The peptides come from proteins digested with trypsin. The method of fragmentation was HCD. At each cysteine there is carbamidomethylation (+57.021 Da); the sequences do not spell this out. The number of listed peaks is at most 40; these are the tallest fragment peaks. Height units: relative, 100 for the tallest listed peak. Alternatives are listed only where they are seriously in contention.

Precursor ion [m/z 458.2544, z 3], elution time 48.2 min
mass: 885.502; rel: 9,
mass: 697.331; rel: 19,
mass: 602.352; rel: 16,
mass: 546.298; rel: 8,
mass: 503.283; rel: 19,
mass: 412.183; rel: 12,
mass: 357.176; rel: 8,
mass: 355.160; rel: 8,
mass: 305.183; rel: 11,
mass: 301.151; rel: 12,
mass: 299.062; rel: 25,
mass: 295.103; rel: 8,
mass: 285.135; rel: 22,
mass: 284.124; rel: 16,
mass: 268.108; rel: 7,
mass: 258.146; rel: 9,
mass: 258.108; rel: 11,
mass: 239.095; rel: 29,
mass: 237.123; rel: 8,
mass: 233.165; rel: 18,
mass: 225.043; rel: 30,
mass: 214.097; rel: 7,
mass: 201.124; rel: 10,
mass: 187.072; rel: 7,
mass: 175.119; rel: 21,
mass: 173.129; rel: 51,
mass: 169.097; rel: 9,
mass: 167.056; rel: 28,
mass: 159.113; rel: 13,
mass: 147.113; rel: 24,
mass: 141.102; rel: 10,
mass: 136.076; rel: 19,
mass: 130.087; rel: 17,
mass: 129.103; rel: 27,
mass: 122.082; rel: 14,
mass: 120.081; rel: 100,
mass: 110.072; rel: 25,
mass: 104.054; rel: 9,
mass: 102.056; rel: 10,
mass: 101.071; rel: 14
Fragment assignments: y1 +K (147.113); y3++ +AV (159.113); y5 +GE (503.283); y6 +V (602.352); y1-H2O (129.103); y1-NH3 (130.087); a2 (233.165); int. GEA (258.108); int. PAD (284.124); int. VGEA (357.176); int. PADQ (412.183); imm. Q (101.071); imm. E (102.056); imm. F (120.081)
Proposed peptides:
1. IFPADQVVGEAVK, probable
Share of listed intensity explained: 42%; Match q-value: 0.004; Measured neutral mass: 1371.741 Da